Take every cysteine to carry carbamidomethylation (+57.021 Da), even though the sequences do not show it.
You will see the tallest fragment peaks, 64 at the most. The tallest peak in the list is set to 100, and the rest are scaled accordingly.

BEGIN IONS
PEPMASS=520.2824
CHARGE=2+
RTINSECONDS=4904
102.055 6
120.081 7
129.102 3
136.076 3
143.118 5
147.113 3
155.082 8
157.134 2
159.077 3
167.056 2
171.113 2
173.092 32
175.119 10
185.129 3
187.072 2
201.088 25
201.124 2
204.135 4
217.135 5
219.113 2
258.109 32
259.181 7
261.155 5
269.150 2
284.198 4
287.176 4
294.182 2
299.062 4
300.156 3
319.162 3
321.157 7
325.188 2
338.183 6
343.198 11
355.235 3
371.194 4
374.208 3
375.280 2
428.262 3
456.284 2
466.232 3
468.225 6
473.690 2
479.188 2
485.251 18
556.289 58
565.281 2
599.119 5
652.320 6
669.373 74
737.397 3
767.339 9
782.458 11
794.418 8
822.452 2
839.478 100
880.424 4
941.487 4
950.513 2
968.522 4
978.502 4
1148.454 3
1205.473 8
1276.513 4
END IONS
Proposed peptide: AEGLLAFYR (prob. 99%)
Modifications: none
Calculated mass: 1038.5498 Da
Intensity explained: 77%
Bonds covered: 8 of 8
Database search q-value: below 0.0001
Measured neutral mass: 1038.550 Da
Stretches of unproven order: none
Fragment ions: 839.48: y7, 669.37: y5, 556.29: y4, 258.11: b3, 173.09: a2, 201.09: b2, 485.25: y3, 343.20: a4, 782.46: y6, 175.12: y1, 321.16: y2-NH3, 120.08: immonium F, 102.06: immonium E, 468.23: y3-NH3, 338.18: y2, 143.12: int. GL-CO, 371.19: b4, 968.52: y8, 284.20: int. GLL, 185.13: int. LA, 300.16: int. EGL, 136.08: immonium Y, 355.24: int. GLLA, 950.51: y8-H2O, 171.11: int. GL, 219.11: int. AF, 822.45: y7-NH3, 187.07: int. EG, 157.13: int. LA-CO
Probable second peptide in the scan: SAIDWFDGK, 2+, precursor 519.75. Ions: 147.11: y1, 159.08: b2, 204.14: y2, 319.16: y3, 466.23: y4, 767.34: y6, 880.42: y7

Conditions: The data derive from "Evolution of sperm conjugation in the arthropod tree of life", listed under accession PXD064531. Sample details: organism: Cuerna striata; material: spermatostyles (pooled from several males); extract: SDS-PAGE gel slice, in-gel tryptic digest; fraction: gel slice 3. The digesting enzyme was trypsin. What were the spectra measured on? Orbitrap Fusion Lumos.